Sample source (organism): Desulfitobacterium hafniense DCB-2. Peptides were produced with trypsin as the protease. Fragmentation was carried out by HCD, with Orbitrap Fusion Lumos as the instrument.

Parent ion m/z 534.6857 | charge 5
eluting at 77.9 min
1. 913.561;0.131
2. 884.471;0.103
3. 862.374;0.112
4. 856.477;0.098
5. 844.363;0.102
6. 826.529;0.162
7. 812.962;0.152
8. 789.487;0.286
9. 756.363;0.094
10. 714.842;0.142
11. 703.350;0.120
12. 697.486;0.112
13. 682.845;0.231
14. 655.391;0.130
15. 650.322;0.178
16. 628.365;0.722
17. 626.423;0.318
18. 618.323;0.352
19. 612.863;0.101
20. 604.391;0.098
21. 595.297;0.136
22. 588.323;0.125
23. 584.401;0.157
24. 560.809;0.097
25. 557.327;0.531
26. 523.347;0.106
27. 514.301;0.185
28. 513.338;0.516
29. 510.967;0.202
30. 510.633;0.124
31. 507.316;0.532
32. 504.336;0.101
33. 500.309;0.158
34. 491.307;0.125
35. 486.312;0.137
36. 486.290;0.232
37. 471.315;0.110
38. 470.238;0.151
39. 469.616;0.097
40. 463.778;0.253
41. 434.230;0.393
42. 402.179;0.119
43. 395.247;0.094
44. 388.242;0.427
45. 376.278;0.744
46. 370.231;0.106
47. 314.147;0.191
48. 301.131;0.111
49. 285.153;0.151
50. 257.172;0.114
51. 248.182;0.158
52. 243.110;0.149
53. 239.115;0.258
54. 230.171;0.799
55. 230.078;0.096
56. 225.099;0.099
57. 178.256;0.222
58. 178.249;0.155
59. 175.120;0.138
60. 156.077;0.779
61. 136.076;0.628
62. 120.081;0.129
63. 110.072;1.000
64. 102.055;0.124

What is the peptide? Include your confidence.
(tmt)-M(ox)GYDK(tmt)DDETLTHYLHK(tmt) 0.99

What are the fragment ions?
102.055 immonium E; 110.072 immonium H; 136.076 immonium Y; 230.171 whole tag; 257.172 y2^2+; 370.231 b2-CH4SO; 376.278 y1; 395.247 y4^2+; 402.179 int(THY); 434.230 b2; 463.778 y5^2+; 513.338 y2; 514.301 y6^2+; 588.323 int(DK(tmt)D); 626.423 y3; 650.322 b7^2+; 703.350 int(DK(tmt)DD); 714.842 b8^2+; 756.363 b9-H2O^2+; 789.487 y4

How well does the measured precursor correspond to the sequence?
The error is +5.5 ppm relative to the theoretical m/z of 534.6828.

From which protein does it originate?
Penicillin-binding protein 1A (Dhaf_0235, B8G0N4), residues 618 to 633.

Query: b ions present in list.
b2, b7 and b8.

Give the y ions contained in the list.
y1, y2, y3, y4, y5 and y6.